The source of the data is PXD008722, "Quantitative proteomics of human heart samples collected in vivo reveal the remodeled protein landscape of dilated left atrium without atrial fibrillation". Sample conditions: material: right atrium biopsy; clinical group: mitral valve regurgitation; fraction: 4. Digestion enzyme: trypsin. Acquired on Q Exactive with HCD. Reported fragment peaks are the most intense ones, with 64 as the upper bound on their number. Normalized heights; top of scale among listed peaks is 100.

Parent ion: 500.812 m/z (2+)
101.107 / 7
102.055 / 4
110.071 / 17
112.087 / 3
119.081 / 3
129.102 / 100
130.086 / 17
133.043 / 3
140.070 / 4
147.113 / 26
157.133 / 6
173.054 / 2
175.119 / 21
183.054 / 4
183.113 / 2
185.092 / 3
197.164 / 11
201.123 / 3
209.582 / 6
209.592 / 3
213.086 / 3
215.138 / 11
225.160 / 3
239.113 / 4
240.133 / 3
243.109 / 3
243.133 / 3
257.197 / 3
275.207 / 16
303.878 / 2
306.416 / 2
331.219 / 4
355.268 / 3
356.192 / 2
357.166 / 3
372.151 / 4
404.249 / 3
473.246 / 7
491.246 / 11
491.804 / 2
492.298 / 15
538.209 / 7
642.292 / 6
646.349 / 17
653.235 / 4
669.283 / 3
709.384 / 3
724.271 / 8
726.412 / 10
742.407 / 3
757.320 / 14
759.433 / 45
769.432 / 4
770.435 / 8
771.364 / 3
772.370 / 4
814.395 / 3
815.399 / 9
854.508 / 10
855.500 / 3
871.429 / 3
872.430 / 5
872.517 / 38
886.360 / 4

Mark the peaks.
147.113 is y1 +K, 275.207 is y2 +K, 404.249 is y3 +E, 646.349 is y5 +NQ, 759.433 is y6 +I, 872.517 is y7 +L, 355.268 is b3 +KLI, 726.412 is b6 +NQE, 854.508 is b7 +K, 129.102 is y1-H2O, 130.086 is y1-NH3, 257.197 is y2-H2O, 742.407 is y6-NH3, 225.160 is b2-NH3, 709.384 is b6-NH3, 101.107 is a1, 491.804 is prec-H2O++, 492.298 is prec-NH3++, 356.192 is int INQ, 372.151 is int NQE, 102.055 is E immonium

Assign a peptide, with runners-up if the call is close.
KLINQEKK, 98%